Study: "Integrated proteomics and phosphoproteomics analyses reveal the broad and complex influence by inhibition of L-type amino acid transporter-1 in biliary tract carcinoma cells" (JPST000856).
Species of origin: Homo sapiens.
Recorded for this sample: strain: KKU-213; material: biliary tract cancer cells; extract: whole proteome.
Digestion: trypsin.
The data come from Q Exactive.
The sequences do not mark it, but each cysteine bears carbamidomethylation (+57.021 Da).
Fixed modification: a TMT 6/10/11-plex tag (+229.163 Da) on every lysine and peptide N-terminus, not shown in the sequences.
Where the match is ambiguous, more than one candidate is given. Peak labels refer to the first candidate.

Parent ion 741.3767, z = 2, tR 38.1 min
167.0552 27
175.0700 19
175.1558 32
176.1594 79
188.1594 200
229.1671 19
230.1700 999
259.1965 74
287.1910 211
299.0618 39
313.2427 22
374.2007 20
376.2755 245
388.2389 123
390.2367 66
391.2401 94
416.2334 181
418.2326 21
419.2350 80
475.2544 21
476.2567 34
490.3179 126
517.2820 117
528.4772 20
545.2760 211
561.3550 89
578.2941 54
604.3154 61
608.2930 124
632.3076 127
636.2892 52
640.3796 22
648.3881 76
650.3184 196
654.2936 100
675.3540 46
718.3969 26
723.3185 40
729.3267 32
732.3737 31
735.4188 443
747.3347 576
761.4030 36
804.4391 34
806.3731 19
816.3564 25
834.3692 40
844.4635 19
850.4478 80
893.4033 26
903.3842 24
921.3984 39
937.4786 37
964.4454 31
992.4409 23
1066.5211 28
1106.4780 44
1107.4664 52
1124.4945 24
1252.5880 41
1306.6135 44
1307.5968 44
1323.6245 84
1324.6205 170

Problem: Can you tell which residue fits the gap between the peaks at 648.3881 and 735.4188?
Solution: That is a gap of 87.0307, so it matches serine (S) (residue mass 87.0320).

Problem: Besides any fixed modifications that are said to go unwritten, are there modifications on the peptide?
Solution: Yes, it carries deamidation on N5.

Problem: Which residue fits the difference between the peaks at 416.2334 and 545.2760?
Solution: The interval measures 129.0426 and matches glutamate (E), residue mass 129.0426.

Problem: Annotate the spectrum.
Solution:
376.2755: y1
490.3179: y2
561.3550: y3
648.3881: y4
735.4188: y5
850.4478: y6
937.4786: y7
1066.5211: y8
287.1910: b1
416.2334: b2
545.2760: b3
632.3076: b4
747.3347: b5
834.3692: b6
921.3984: b7
992.4409: b8
1106.4780: b9
718.3969: y5-NH3
729.3267: b5-H2O
816.3564: b6-H2O
903.3842: b7-H2O
259.1965: a1
388.2389: a2
517.2820: a3
604.3154: a4
806.3731: a6
893.4033: a7
964.4454: a8
732.3737: precursor-H2O^2
175.0700: int. SS
230.1700: intact tag

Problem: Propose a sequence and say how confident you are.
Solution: GEESN[Deamidated]SSANK - firm, 99%

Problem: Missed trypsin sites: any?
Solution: None present.

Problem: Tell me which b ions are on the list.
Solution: b1, b2, b3, b4, b5, b6, b7, b8 and b9.

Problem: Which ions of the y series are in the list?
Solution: y1, y2, y3, y4, y5, y6, y7 and y8.

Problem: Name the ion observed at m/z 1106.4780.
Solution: Assignment for m/z 1106.4780: b9, i.e. the first 9 residues (GEESNSSAN), charge 1+.